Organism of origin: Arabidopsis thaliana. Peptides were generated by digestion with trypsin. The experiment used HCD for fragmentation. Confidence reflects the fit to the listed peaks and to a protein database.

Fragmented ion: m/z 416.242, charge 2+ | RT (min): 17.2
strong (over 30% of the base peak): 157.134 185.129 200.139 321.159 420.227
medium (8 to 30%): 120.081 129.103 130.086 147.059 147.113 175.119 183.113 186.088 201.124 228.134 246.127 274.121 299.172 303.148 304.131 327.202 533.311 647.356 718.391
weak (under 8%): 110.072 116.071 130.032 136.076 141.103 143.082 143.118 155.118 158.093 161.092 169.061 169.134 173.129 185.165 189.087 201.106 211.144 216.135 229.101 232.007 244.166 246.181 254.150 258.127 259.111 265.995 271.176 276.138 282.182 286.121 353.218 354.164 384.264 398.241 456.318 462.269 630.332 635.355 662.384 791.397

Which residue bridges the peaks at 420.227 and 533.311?
They sit 113.084 apart, and that matches leucine or isoleucine (L/I) (residue mass 113.084).

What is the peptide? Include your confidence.
LANIVC(pam)K, probability 0.90

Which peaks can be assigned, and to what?
- 129.103: y1-H2O
- 130.086: y1-NH3
- 147.113: y1
- 157.134: a2
- 158.093: internal AN-CO
- 185.129: b2
- 186.088: internal AN
- 200.139: internal NI-CO
- 228.134: internal NI
- 246.127: internal VC(pam)-CO
- 271.176: a3
- 274.121: internal VC(pam)
- 299.172: b3
- 303.148: y2-H2O
- 304.131: y2-NH3
- 321.159: y2
- 327.202: internal NIV
- 398.241: internal ANIV
- 420.227: y3
- 533.311: y4
- 630.332: y5-NH3
- 647.356: y5
- 718.391: y6